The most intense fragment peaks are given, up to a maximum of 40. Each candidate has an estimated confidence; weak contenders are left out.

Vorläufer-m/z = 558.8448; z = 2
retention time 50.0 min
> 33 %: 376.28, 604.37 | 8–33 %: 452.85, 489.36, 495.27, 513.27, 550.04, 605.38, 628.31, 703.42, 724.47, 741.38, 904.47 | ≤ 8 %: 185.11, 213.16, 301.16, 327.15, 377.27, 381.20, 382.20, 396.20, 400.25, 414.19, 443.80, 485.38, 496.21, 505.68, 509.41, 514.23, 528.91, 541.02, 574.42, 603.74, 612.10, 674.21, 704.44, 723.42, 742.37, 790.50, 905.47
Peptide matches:
- VINSVDIK(tmt)	0.99
Modified residues: a TMT 6/10/11-plex tag on K8
Elemental formula: C47[13C]4H90N11[15N]O15
Error: -0.2 ppm
Matched intensity: 88%
Cleavages seen: 7 of 7
Protein match: WD repeat-containing protein 1 (WDR1, O75083)
Species: Homo sapiens
Neutral mass: 1115.675 Da
Annotated peaks: a2 = 185.11, b2 = 213.16, b3 = 327.15, y1 = 376.28, y1 isotope = 377.27, b4-H2O = 396.20, b4 = 414.19, y6++ = 452.85, a5 = 485.38, y2 = 489.36, b5-H2O = 495.27, y7++ = 509.41, b5 = 513.27, b5 isotope = 514.23, prec-H2O++ = 550.04, y3 = 604.37, y3 isotope = 605.38, b6 = 628.31, y4 = 703.42, y4 isotope = 704.44, b7-H2O = 723.42, b7-NH3 = 724.47, b7 = 741.38, b7 isotope = 742.37, y5 = 790.50, y6 = 904.47, y6 isotope = 905.47

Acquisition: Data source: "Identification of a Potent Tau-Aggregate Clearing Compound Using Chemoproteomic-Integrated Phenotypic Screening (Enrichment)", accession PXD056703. Sampled organism(s): Homo sapiens. The peptides result from digestion with trypsin. The peptide ions were fragmented by CID; the mass spectrometer was Orbitrap Fusion Lumos. Fragment masses are of low resolution, good to about 0.5 m/z.